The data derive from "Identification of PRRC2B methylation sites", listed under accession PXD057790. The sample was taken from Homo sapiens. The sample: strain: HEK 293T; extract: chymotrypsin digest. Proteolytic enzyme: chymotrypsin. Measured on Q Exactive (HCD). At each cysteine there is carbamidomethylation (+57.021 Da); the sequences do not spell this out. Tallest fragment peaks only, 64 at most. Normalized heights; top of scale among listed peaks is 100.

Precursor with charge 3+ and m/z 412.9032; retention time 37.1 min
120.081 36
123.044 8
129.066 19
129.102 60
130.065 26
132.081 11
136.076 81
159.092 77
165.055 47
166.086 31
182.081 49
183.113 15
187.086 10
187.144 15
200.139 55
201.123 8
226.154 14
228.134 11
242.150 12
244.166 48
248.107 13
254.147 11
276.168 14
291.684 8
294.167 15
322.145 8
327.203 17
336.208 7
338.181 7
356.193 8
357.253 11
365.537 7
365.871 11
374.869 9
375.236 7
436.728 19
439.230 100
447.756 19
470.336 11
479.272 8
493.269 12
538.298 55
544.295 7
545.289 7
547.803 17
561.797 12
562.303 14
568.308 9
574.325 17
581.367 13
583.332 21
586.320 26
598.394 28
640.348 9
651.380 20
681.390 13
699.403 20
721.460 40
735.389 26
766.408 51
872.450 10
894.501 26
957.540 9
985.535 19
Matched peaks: y1 182.081; y2 338.181; y3 439.230; y4 538.298; y5 651.380; y6 766.408; y7 894.501; y7^2 447.756; y10^2 583.332; b2 129.066; b6 586.320; b7 699.403; y10-H2O^2 574.325; b6-H2O 568.308; b7-H2O 681.390; imm Y 136.076
Call: AGTIKDIVTRY
Certainty: 0.99
Formula: C55H93N15O17; Theoretical neutral mass: 1235.6874 Da; Precursor mass error: +0.3 ppm; Share of listed intensity explained: 37%; Backbone bonds with an ion: 9 of 10; Organism: Homo sapiens; Observed mass: 1235.688 Da